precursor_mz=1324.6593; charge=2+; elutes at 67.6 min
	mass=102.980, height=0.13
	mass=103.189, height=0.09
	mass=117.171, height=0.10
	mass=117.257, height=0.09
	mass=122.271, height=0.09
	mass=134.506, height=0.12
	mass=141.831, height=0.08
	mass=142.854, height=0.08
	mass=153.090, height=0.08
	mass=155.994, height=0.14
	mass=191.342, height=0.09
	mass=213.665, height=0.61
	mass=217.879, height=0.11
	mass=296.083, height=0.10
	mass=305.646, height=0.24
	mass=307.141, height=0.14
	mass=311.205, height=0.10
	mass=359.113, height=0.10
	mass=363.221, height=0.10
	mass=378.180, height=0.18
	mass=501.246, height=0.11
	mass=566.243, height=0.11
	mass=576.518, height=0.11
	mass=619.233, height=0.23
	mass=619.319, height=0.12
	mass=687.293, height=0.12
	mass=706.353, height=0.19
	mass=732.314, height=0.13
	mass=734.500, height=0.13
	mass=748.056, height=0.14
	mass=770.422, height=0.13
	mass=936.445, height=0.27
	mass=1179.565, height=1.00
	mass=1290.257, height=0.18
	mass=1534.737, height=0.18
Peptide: AC[+57.0215]NC[+57.0215]LLLK[+42.0106]VNQIGSVTESIQAC[+57.0215]K, 90%
Modifications: carbamidomethylation on C2, carbamidomethylation on C4, acetylation on K8 and carbamidomethylation on C22
Calculated monoisotopic mass: 2647.3132 Da
Intensity explained: 43%
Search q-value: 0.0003
Species: Mus musculus
Peaks accounted for:
	mass=102.980, height=0.13 = ?
	mass=103.189, height=0.09 = ?
	mass=117.171, height=0.10 = ?
	mass=117.257, height=0.09 = ?
	mass=122.271, height=0.09 = ?
	mass=134.506, height=0.12 = ?
	mass=141.831, height=0.08 = ?
	mass=142.854, height=0.08 = ?
	mass=153.090, height=0.08 = ?
	mass=155.994, height=0.14 = ?
	mass=191.342, height=0.09 = ?
	mass=213.665, height=0.61 = ?
	mass=217.879, height=0.11 = ?
	mass=296.083, height=0.10 = ?
	mass=305.646, height=0.24 = ?
	mass=307.141, height=0.14 = y2
	mass=311.205, height=0.10 = ?
	mass=359.113, height=0.10 = ?
	mass=363.221, height=0.10 = ?
	mass=378.180, height=0.18 = y3
	mass=501.246, height=0.11 = internal-NC[+57.0215]LL
	mass=566.243, height=0.11 = ?
	mass=576.518, height=0.11 = ?
	mass=619.233, height=0.23 = b5
	mass=619.319, height=0.12 = y5
	mass=687.293, height=0.12 = ?
	mass=706.353, height=0.19 = y6
	mass=732.314, height=0.13 = b6
	mass=734.500, height=0.13 = ?
	mass=748.056, height=0.14 = ?
	mass=770.422, height=0.13 = ?
	mass=936.445, height=0.27 = y8
	mass=1179.565, height=1.00 = y11
	mass=1290.257, height=0.18 = ?
	mass=1534.737, height=0.18 = y14

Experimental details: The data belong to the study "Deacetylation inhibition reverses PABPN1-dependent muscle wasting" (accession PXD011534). The sample was prepared from Mus musculus. Recorded for this sample: genotype: PABPN1 knockdown (shRNA); extract: acetyl-lysine peptide enrichment. The digest was prepared with trypsin. The instrument used was Q Exactive.